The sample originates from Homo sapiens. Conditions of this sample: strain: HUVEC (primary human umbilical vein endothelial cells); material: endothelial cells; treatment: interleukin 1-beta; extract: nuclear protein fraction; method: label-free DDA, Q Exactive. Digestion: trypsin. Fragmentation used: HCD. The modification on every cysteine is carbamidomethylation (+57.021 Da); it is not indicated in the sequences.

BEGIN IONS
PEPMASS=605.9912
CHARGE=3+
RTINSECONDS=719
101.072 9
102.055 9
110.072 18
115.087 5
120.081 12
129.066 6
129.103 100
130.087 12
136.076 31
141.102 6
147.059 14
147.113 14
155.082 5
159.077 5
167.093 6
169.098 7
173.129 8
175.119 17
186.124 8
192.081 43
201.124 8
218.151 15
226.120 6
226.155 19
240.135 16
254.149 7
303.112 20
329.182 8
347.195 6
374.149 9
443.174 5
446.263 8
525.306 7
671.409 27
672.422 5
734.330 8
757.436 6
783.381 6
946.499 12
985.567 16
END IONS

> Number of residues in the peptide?
17 residues.

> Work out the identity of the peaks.
101.072 Q immonium; 102.055 E immonium; 129.103 y1-H2O+; 130.087 y1-NH3+; 147.059 a1+; 147.113 y1+; 201.124 y2-NH3+; 218.151 y2+; 303.112 b2+; 329.182 y3-H2O+; 347.195 y3+; 374.149 b3+; 443.174 b4-H2O+; 446.263 y4+; 525.306 PKVEA internal; 671.409 y6+; 757.436 y15++; 985.567 y10+

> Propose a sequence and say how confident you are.
(carb)-MQASIEKGGSLPKVEAK, 0.99

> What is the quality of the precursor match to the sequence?
Referenced to the computed m/z of 605.9926, the error is -2.3 ppm.

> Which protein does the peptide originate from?
Nucleophosmin (NPM1, P06748), residues 251 to 267.

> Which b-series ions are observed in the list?
b2 and b3.